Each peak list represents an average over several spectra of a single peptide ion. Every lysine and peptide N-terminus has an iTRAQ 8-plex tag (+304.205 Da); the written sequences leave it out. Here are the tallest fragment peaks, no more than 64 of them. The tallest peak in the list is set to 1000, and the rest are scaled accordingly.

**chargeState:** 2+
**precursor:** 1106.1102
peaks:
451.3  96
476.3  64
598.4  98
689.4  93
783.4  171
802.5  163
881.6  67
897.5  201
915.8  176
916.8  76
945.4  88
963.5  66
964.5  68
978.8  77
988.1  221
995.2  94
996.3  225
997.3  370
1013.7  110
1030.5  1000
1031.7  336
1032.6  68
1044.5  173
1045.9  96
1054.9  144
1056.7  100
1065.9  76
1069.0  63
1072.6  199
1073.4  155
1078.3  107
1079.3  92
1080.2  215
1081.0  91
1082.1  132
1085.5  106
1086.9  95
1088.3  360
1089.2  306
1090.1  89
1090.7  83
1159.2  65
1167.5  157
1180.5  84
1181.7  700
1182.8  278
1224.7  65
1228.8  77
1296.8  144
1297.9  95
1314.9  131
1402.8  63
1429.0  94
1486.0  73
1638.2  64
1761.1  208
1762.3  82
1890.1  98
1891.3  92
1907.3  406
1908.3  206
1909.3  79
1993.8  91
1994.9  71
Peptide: GGGVNLIDHFNGQFK
Certainty: firm
Mods: only the fixed ones | Chemical formula: C86[13C]14H155N27[15N]2O27 | From protein: Protein BUNDLE SHEATH DEFECTIVE 2, chloroplastic (BSD2, Q9SN73) | Location: 88-102 | Species: Arabidopsis thaliana
Annotation: y1+ (451.3), b3+ (476.3), y2+ (598.4), b5+ (689.4), y4+ (783.4), b6+ (802.5), y5+ (897.5), b7+ (915.8), b7+ isotope (916.8), b8-NH3+ (1013.7), b8+ (1030.5), y6+ (1044.5), b9+ (1167.5), y7+ (1181.7), y7+ isotope (1182.8), y8+ (1296.8), y8+ isotope (1297.9), b10+ (1314.9), b11+ (1429.0), b12+ (1486.0), b14+ (1761.1), b14+ isotope (1762.3)

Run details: Species of origin: Arabidopsis thaliana. Fragmentation was done with CID. MS2 resolution: low (0.5 m/z tolerance).